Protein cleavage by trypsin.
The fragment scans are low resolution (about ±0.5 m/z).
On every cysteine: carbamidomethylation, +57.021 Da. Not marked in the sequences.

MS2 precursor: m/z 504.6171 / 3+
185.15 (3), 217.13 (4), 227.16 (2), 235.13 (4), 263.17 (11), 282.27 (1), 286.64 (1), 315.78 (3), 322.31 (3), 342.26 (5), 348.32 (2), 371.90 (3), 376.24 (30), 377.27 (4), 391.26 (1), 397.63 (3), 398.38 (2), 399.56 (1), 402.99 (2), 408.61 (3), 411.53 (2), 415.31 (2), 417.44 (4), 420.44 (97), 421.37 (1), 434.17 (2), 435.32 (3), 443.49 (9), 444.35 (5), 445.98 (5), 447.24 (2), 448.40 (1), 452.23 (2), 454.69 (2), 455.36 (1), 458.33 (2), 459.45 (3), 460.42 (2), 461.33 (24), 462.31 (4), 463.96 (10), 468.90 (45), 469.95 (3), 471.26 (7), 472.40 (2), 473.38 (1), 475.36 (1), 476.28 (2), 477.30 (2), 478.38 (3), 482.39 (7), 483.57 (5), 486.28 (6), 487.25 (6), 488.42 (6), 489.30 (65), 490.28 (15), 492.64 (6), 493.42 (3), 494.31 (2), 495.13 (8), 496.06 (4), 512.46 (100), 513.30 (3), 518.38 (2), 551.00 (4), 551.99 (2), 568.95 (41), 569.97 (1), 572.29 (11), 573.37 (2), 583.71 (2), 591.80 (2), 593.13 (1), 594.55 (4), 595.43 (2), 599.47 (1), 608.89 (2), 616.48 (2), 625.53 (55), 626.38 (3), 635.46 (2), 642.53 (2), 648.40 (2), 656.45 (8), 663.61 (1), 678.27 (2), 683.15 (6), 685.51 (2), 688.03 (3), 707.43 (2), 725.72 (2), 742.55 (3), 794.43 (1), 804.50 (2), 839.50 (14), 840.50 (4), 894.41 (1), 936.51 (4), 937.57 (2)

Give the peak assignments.
a2 235.13; b2 263.17; y2 322.31; y6 2+ 371.90; b3 376.24; b3 isotope 377.27; y7 2+ 420.44; y3 435.32; a4 461.33; y8 2+ 463.96; b4 489.30; b4 isotope 490.28; y9 2+ 512.46; y10 2+ 568.95; y4 572.29; y4 isotope 573.37; y11 2+ 625.53; y6 742.55; y7 839.50; y7 isotope 840.50

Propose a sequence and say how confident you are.
1. FDLIPSPGIHLFR: 99%

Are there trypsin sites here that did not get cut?
None.

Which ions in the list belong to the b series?
b2, b3 and b4.